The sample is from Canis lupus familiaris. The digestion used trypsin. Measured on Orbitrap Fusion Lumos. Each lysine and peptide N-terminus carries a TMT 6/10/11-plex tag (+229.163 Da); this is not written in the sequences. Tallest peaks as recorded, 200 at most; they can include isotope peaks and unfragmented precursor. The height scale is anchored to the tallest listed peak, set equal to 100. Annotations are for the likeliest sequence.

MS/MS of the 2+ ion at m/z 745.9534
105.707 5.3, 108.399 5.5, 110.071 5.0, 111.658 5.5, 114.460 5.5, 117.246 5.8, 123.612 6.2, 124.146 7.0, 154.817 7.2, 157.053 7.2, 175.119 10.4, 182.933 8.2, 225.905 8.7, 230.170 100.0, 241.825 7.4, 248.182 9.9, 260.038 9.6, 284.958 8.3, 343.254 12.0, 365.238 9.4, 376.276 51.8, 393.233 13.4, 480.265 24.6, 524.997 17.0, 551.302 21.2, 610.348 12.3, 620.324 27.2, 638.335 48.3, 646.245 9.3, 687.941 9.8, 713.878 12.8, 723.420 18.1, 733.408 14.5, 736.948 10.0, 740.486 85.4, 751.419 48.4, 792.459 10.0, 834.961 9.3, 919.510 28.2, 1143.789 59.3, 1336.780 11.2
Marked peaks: {"376.276": "y1 +K", "740.486": "y5", "393.233": "b1 +Y", "480.265": "b2 +S", "551.302": "b3 +A", "638.335": "b4 +S", "751.419": "b5 +L", "919.510": "b7 +PA", "620.324": "b4-H2O", "733.408": "b5-H2O", "365.238": "a1", "723.420": "a5", "736.948": "precursor-H2O^2", "230.170": "whole tag"}
Proposed sequence: YSASLPAPVK, 99%
PTMs: only the fixed ones
Share of listed intensity explained: 64%
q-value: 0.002
Observed mass: 1489.892 Da
Order taken from the database: P6-A7, P8-V9